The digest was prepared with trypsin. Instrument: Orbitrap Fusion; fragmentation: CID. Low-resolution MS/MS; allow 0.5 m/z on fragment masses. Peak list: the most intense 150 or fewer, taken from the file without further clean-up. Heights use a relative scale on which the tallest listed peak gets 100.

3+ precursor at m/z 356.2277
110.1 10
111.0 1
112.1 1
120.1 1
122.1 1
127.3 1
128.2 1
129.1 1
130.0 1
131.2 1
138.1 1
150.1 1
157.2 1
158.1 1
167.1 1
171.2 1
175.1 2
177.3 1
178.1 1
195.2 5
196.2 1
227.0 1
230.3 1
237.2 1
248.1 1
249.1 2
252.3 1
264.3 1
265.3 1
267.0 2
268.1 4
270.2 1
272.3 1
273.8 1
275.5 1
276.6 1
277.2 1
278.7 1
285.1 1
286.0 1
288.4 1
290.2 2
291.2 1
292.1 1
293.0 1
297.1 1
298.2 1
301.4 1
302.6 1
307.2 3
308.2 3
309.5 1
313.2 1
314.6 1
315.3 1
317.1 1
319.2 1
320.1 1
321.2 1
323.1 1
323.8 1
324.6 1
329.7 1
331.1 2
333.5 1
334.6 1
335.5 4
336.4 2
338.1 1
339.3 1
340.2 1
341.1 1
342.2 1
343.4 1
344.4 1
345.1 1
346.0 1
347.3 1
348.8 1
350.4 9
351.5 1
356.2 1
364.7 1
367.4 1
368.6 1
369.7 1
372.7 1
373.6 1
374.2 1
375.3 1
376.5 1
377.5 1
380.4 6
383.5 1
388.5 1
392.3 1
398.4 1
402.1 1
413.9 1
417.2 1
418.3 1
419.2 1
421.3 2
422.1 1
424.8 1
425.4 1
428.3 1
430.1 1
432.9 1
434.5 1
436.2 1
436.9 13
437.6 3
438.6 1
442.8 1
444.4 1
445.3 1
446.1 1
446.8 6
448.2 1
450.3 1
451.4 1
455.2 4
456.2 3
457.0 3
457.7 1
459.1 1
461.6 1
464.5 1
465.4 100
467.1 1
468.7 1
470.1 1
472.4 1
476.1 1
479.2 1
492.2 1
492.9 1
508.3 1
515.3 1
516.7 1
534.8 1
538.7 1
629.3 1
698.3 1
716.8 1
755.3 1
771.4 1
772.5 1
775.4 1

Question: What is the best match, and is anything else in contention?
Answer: HGLLNK[TMT6plex]R [confident]

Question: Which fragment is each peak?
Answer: 175.1 y1, 380.4 y4²⁺, 436.9 y5²⁺, 465.4 y6²⁺, 195.2 b2, 268.1 b5²⁺, 446.8 b6²⁺, 350.4 precursor-H2O³⁺, 110.1 imm(H)

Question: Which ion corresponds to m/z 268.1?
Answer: The ion b5²⁺ gives the peak at m/z 268.1; it corresponds to the first 5 residues (HGLLN), charge 2+.

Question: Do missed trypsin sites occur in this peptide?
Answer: n = 1; after K6.